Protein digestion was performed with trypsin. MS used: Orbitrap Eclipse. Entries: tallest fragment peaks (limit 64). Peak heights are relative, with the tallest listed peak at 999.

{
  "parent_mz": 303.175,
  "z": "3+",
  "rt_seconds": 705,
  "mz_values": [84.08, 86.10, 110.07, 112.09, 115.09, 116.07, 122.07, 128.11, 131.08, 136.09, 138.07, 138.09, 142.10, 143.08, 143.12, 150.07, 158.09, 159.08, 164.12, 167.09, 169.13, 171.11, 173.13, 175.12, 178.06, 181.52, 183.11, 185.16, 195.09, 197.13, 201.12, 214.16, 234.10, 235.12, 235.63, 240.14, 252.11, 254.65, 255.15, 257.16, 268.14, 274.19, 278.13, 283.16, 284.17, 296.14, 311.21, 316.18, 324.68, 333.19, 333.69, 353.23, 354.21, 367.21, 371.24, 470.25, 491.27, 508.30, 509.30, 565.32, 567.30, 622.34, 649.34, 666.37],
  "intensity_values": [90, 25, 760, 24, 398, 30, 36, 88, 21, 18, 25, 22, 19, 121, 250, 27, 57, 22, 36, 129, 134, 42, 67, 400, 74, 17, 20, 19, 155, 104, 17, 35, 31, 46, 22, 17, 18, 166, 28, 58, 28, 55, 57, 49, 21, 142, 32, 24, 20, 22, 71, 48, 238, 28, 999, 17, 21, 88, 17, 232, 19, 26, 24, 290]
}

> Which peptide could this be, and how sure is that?
AAVTGHPVR
Conf.: 0.99

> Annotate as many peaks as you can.
y1	175.12
y2	274.19
y3	371.24
y4	508.30
y4^2	254.65
y5	565.32
y5^2	283.16
y6	666.37
y6^2	333.69
b2	143.08
y1-NH3	158.09
y2-NH3	257.16
y3-H2O	353.23
y3-NH3	354.21
y4-NH3	491.27
y6-NH3	649.34
y6-H2O^2	324.68
a2	115.09
a3	214.16
int TG-CO	131.08
int AV-CO	143.12
int TG	159.08
int GH-CO	167.09
int PV-CO	169.13
int AV	171.11
int VT-CO	173.13
int VT-H2O	183.11
int GH	195.09
int PV	197.13
int VT	201.12
int HP	235.12
int TGH-H2O	278.13
int TGH	296.14
imm H	110.07
imm R-NH3	112.09

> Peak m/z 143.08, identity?
m/z 143.08 = b2; the first 2 residues (AA), charge 1+.

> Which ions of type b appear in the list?
b2.

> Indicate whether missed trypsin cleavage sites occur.
None.